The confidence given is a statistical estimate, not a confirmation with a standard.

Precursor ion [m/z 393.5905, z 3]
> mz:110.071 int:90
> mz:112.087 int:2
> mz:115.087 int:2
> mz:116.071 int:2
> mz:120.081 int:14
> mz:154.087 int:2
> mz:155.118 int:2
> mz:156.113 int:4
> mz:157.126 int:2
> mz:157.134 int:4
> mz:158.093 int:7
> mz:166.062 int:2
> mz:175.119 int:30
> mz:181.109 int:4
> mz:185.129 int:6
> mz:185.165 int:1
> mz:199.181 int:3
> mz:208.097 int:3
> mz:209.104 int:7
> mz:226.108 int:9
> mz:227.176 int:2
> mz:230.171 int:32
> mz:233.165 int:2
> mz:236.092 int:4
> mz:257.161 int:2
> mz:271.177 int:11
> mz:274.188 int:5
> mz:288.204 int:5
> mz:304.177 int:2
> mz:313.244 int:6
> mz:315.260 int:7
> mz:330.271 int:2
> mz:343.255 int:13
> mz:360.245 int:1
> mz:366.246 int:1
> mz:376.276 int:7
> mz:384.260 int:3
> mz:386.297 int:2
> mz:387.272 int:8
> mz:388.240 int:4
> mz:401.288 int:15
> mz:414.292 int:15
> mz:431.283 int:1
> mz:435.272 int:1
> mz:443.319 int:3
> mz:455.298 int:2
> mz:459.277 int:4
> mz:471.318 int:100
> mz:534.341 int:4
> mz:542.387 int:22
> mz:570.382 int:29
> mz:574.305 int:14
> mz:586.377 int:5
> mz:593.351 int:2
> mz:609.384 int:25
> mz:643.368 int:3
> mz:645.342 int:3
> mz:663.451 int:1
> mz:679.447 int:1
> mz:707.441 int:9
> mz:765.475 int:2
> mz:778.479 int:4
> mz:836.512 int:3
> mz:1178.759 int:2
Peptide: [TMT6plex]-LAGVHALLR - near certain, 99%
Share of listed intensity explained: 79%
Bond coverage: 8 of 8
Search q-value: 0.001
Organism: Homo sapiens
Order not fixed by the main ion series: none
Fragment assignments: 110.071 (imm. H), 112.087 (imm. R-NH3), 157.134 (AL-CO internal), 158.093 (y1-NH3), 175.119 (y1), 181.109 (HA-CO internal), 185.129 (AL internal), 199.181 (LL-CO internal), 209.104 (HA internal), 227.176 (LL internal), 230.171 (tag ion), 271.177 (y2-NH3), 288.204 (y2), 315.260 (a1), 343.255 (b1), 384.260 (y3-NH3), 386.297 (a2), 401.288 (y3), 414.292 (b2), 435.272 (HALL internal), 443.319 (a3), 455.298 (y4-NH3), 471.318 (b3), 542.387 (a4), 570.382 (b4), 609.384 (y5), 679.447 (a5), 707.441 (b5), 765.475 (y7), 778.479 (b6), 836.512 (y8), 1178.759 (p)

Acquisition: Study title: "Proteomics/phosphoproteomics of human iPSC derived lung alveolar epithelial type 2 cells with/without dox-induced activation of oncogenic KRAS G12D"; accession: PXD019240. Taxon: Homo sapiens. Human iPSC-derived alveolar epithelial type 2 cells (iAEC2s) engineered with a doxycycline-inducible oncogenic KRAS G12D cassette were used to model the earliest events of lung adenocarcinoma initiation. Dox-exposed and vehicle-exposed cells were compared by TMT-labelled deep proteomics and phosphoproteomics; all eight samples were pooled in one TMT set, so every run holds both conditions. Sample conditions: strain: iPSC line with NKX2-1 GFP and SFTPC tdTomato reporters; material: iPSC-derived alveolar epithelial type 2 cells; genotype: doxycycline-inducible KRAS G12D in AAVS1; extract: whole proteome; tmt mix: doxycycline vs vehicle. The sample was digested using trypsin. Data were collected on Q Exactive HF-X. Fragment peaks have been charge-reduced to 1+ wherever their charge could be determined.